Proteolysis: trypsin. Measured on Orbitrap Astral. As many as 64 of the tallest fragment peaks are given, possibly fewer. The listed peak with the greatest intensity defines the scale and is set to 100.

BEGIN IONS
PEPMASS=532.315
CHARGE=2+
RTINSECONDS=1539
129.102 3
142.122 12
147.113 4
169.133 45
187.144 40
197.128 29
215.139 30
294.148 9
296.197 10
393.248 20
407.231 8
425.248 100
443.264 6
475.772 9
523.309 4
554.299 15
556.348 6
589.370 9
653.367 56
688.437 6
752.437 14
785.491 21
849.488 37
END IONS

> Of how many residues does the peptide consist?
Length: 9 residues.

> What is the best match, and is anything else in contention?
#1 ITPVVFIM[Oxidation]K (99%)

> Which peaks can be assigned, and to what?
{"129.102": "y1-H2O", "147.113": "y1", "187.144": "a2", "197.128": "b2-H2O", "215.139": "b2", "294.148": "y2", "296.197": "internal-PVV", "393.248": "b4-H2O", "407.231": "y3", "425.248": "y7++", "443.264": "internal-PVVF", "475.772": "y8++", "523.309": "precursor-H2O++", "554.299": "y4", "556.348": "internal-PVVFI", "589.370": "y5-CH4SO", "653.367": "y5", "688.437": "y6-CH4SO", "752.437": "y6", "785.491": "y7-CH4SO", "849.488": "y7"}

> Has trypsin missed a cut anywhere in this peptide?
No missed cleavages.

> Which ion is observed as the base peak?
The signal at m/z 425.248 is annotated y7++: the last 7 residues (PVVFIMK), charge 2+.